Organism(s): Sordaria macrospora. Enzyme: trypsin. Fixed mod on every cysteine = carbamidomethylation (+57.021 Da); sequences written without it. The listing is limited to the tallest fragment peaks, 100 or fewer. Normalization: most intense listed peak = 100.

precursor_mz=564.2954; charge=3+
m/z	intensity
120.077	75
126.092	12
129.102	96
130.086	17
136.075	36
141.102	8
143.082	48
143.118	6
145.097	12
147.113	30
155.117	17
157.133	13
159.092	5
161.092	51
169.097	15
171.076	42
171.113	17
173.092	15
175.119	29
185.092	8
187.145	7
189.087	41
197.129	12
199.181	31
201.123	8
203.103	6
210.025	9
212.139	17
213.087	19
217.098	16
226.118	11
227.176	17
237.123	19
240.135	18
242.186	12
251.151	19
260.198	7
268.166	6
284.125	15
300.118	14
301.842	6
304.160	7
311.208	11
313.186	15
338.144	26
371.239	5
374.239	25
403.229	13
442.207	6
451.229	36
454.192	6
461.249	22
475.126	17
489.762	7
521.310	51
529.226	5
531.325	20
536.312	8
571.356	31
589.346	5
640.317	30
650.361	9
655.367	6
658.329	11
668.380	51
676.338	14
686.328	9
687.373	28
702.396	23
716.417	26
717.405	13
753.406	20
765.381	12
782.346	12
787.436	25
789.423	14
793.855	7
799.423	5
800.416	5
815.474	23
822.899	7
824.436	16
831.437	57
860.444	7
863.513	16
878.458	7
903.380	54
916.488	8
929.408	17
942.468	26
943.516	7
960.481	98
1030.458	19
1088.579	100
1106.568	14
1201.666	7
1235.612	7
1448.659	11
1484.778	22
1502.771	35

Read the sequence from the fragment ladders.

Charge 3+ and m/z 564.2954 put the neutral mass of the precursor at 1689.864 Da.

Starting from water plus a proton (19.018), the y series reads from the C-terminus:
y1 147.113: +128.095 = K
y2 260.198: +113.085 = L/I
y 374.239: +114.041 = tentatively N, or G + G
y 521.310: +147.071 = F
y 668.380: +147.070 = F
y 831.437: +163.057 = Y
y 960.481: +129.044 = E
y 1088.579: +128.098 = K
y 1201.666: +113.087 = L/I
Step from the last y ion to MH+: 489.21 = an unresolved gap

Take a proton (1.007) as the start and read the b series from the N-terminus:
b2 189.087: +188.080 = possibly G + M, or S + T
b 860.444: +671.357 = an unresolved gap

Joining the ladders at b 189.087 and y 1201.666: 301.13 = possibly D + W

Partial sequence: {188.080}{301.13}LKEYFF{114.041}LK. Any L could be I.

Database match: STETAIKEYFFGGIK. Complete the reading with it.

188.080 Da is ST, whose residues add up to 188.080.
301.13 Da is ETA, whose residues add up to 301.127.
114.041 Da is GG, whose residues add up to 114.043.
The whole peptide comes to 1689.861 Da, against 1689.864 measured.

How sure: secure
Marked peaks: 1088.579 (y9), 960.481 (y8), 129.102 (y1-18), 831.437 (y7), 161.092 (a2), 521.310 (y5), 668.380 (y6), 171.076 (b2-18), 189.087 (b2), 136.075 (Imm-Y), 1502.771 (y13), 147.113 (y1), 687.373 (y12^2), 942.468 (y8-18), 374.239 (y4), 1484.778 (y13-18), 130.086 (y1-17), 300.118 (b3-18), 242.186 (y2-18), 260.198 (y2), 860.444 (b8), 1201.666 (y10)